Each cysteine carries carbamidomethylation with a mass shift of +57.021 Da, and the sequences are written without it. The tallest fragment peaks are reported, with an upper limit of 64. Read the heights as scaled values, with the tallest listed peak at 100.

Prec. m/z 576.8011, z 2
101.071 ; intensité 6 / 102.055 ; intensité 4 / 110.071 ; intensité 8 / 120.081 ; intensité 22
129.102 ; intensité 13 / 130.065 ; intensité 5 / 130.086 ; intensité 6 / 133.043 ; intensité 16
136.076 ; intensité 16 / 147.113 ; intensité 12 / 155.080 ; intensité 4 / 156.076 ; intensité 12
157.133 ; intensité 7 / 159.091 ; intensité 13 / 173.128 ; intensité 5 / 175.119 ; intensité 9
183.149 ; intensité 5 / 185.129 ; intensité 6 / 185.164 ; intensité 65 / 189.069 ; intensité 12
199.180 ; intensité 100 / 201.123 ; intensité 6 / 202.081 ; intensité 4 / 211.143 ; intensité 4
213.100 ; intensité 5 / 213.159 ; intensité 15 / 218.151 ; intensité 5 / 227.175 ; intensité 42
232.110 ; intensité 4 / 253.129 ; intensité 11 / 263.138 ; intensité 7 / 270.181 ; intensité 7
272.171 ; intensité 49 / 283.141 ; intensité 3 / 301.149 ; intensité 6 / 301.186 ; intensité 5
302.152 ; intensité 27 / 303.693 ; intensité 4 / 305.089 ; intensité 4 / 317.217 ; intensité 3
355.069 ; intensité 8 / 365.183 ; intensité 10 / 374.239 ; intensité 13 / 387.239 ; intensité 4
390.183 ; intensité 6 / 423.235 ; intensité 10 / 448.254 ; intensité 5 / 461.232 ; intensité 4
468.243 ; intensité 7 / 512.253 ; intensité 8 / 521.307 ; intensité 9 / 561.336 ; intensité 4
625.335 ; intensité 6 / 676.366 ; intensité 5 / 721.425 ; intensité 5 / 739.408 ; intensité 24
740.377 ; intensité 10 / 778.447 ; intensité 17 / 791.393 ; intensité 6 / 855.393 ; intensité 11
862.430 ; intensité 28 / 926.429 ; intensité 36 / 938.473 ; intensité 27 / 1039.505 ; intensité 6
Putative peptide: LLADDLFM(ox)AK (confident)
Modifications: oxidation on M8 | Chemical formula: C52H85N11O16S | Precursor error: -1.7 ppm | Cleavages seen: 9 of 9 | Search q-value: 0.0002
Ions assigned: 120.081: immonium F, 129.102: y1-H2O, 130.086: y1-NH3, 147.113: y1, 199.180: a2, 201.123: y2-NH3, 218.151: y2, 227.175: b2, 301.186: y3-CH4SO, 365.183: y3, 448.254: y4-CH4SO, 512.253: y4, 561.336: y5-CH4SO, 625.335: y5, 676.366: y6-CH4SO, 740.377: y6, 791.393: y7-CH4SO, 855.393: y7, 862.430: y8-CH4SO, 926.429: y8, 1039.505: y9
Likely also present: VICGSLFGGLK [z=2] - 213.159: b2, 317.217: y3, 374.239: y4, 521.307: y5, 721.425: y7, 778.447: y8, 938.473: y9

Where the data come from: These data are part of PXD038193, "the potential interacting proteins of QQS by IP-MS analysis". Species: Arabidopsis thaliana. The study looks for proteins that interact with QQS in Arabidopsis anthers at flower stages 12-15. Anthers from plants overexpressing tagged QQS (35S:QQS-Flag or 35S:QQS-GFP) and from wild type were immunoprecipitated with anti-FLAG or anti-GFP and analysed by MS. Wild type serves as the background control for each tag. Experimental condition: material: anthers; time: flower stage 12-15; genotype: wild type; extract: anti-FLAG immunoprecipitation. The protein sample was treated with trypsin for digestion. Instrument = LTQ; fragmentation = HCD.